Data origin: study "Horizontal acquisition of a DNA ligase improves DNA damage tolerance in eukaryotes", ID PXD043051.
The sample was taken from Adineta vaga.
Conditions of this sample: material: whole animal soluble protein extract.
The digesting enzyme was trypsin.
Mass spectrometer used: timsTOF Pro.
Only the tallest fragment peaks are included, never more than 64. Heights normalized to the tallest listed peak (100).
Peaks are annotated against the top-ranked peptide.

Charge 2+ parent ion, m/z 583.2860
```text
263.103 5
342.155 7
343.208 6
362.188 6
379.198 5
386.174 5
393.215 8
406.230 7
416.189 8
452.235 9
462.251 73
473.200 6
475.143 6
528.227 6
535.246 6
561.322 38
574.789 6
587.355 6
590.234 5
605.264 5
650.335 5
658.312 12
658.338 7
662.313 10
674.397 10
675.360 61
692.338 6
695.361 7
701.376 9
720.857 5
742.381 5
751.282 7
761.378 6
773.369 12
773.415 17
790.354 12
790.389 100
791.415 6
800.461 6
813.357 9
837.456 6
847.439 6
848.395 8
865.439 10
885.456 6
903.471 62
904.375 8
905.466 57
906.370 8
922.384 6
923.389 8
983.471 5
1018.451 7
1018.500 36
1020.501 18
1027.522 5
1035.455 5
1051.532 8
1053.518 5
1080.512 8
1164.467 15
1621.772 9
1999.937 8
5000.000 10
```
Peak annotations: 790.39 y7, 462.25 y4, 903.47 y8, 675.36 y6, 561.32 y5, 1018.50 y9, 773.37 y7-NH3, 452.24 y8++, 658.34 y6-NH3, 473.20 b4-H2O, 885.46 y8-H2O, 605.26 b5, 263.10 b2
Interpretation: FDLDNVGMVR
Estimated confidence: secure, 99%
Elemental formula: C50H80N14O16S; Calculated mass: 1164.5597 Da; Error: -2.0 ppm; Cleavages seen: 6 of 9; Measured neutral mass: 1164.557 Da; Residues the ladder does not order: G7-R10